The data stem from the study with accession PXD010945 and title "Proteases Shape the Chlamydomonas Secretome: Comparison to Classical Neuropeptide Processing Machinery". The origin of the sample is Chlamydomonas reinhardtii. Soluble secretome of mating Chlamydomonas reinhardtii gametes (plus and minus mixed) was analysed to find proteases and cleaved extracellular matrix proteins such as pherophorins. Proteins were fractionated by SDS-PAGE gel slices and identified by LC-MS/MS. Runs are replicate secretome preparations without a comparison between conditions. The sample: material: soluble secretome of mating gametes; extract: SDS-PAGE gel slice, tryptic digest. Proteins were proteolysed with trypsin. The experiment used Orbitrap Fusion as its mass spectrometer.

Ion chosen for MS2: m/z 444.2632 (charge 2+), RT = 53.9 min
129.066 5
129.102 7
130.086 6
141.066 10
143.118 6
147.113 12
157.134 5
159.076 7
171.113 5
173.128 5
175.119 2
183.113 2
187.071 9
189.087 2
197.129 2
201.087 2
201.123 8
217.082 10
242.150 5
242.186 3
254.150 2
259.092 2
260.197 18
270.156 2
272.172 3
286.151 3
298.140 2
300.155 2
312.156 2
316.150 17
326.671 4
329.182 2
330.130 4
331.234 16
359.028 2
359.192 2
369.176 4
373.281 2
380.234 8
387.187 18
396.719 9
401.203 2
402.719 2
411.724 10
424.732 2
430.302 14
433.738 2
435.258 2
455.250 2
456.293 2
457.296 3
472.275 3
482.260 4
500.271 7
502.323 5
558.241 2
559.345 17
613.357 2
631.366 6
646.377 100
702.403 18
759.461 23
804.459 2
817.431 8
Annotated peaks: 147.113 [y1 +K]; 260.197 [y2 +L]; 331.234 [y3 +A]; 430.302 [y4 +V]; 559.345 [y5 +E]; 646.377 [y6 +S]; 759.461 [y7 +I]; 380.234 [y7^2]; 129.066 [b2 +GA]; 242.150 [b3 +I]; 329.182 [b4 +S]; 129.102 [y1-H2O]; 130.086 [y1-NH3]; 242.186 [y2-H2O]; 435.258 [p-H2O^2]; 143.118 [VA-CO internal]; 171.113 [VA internal]; 173.128 [IS-CO internal]; 183.113 [IS-H2O internal]; 189.087 [SE-CO internal]; 201.123 [IS internal]; 217.082 [SE internal]; 298.140 [SEV-H2O internal]; 300.155 [EVA internal]; 316.150 [SEV internal]; 387.187 [SEVA internal]; 401.203 [AISE internal]
Top hit: GAISEVALK (0.99)
PTMs: none
Chemical formula: C39H70N10O13
Intensity explained: 67%
Protein: Sulfocyanin-like C-terminal domain-containing protein (CHLRE_05g246900v5, A0A2K3DS74)